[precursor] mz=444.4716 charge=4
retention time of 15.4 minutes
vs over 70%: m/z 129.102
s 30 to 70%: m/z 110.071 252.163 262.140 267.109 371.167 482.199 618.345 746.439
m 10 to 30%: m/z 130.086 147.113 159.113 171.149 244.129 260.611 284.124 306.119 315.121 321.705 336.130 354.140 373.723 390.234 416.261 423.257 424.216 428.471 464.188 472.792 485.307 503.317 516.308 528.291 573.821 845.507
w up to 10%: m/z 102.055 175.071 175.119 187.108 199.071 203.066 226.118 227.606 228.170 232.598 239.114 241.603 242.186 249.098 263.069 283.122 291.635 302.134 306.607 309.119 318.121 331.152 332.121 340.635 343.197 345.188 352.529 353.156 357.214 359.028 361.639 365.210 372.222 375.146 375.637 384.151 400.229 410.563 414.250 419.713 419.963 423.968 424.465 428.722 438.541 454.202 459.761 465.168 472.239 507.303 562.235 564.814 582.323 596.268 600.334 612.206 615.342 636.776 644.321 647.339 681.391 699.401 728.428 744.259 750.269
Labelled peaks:
y1-18 129.10
b4 482.20
H immonium 110.07
y4^2+ 252.16
y5 618.35
b2 267.11
y6 746.44
y2 262.14
y10^2+ 573.82
y3 390.23
y9^2+ 516.31
y7 845.51
y7^2+ 423.26
y1 147.11
y4 503.32
b3 354.14
precursor-64^4+ 428.47
y1-17 130.09
y8^2+ 472.79
b3-18 336.13
b5-18^2+ 306.12
b4-18 464.19
y2-18 244.13
b5^2+ 315.12
y6^2+ 373.72
internal-DSV-18 284.12
y4-18 485.31
y3-17^2+ 187.11
y5-18 600.33
b4^2+ 241.60
b5-17 612.21
b2-18 249.10
internal-VK 228.17
b5-17^2+ 306.61
a2 239.11
y10-18^2+ 564.81
internal-DSV 302.13
internal-KDL 357.21
precursor-64^4+ iso1 428.72
y3-18 372.22
internal-M[+15.9949]D 263.07
y6-18 728.43
internal-VKD 343.20
internal-DLKD 472.24
internal-DS 203.07
internal-DS-28 175.07
y7-18^2+ 414.25
y11^2+ 647.34
b4-18^2+ 232.60
b6 744.26
E immonium 102.06
y6-17^2+ 365.21
b11^2+ 636.78
b4-17 465.17
a4 454.20
y11-64^2+ 615.34
internal-LK 242.19
y9-18^2+ 507.30
Call: HESQM[+15.9949]DSVVKDLKDK (0.99)
Modified residues: oxidation on M5; Calculated monoisotopic mass: 1773.8567 Da; Precursor error: +0.3 ppm; Explained intensity: 72%; Order taken from the database: H1-E2

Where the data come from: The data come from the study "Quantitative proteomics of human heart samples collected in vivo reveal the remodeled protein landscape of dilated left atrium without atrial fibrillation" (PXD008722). organism=Homo sapiens. Sample details: material: right atrium biopsy; clinical group: mitral valve regurgitation; fraction: 12. Proteins were cut into peptides with trypsin. The instrument was Q Exactive, and the fragmentation method was HCD.